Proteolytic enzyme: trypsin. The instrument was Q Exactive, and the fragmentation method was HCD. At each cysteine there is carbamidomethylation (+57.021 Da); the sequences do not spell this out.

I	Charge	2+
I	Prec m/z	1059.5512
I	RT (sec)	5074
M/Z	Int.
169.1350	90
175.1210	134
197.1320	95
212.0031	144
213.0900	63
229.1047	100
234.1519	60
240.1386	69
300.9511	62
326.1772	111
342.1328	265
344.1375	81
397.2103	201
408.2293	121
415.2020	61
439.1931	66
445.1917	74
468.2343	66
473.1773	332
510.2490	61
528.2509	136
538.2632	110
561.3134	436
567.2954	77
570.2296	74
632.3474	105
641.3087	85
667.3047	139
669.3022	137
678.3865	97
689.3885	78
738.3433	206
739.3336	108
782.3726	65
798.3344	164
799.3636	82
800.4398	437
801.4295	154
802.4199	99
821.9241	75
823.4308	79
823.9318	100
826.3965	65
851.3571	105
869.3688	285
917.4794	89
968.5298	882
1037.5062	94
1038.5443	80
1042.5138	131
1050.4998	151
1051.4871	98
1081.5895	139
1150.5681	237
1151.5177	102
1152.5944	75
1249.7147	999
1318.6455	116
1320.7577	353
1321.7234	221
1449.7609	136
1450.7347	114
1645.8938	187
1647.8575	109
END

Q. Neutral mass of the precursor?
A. 2117.088 Da; that is (m/z − 1.00728) times 2.

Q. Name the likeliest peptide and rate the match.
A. MPDEPVEAPALPAPAAPMVSK, probability 99%

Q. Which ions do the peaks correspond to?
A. 561.3134 y5; 632.3474 y6 +A; 800.4398 y8 +PA; 968.5298 y10 +PA; 1081.5895 y11 +L; 1249.7147 y13 +PA; 1320.7577 y14 +A; 1449.7609 y15 +E; 1645.8938 y17 +PV; 229.1047 b2 +MP; 473.1773 b4 +DE; 570.2296 b5 +P; 669.3022 b6 +V; 798.3344 b7 +E; 869.3688 b8 +A; 1150.5681 b11 +PAL; 1318.6455 b13 +PA; 851.3571 b8-H2O; 169.1350 int. PV-CO; 197.1320 int. PV; 213.0900 int. PD; 240.1386 int. APA; 342.1328 int. PDE; 397.2103 int. PVEA; 408.2293 int. PAPAA; 415.2020 int. PMVS; 468.2343 int. PAAPM

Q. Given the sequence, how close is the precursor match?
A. With a calculated m/z of 1059.5341, the error comes to +16.1 ppm.

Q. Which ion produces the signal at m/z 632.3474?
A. The ion observed at m/z 632.3474 is y6. It represents the last 6 residues (APMVSK), charge 1+.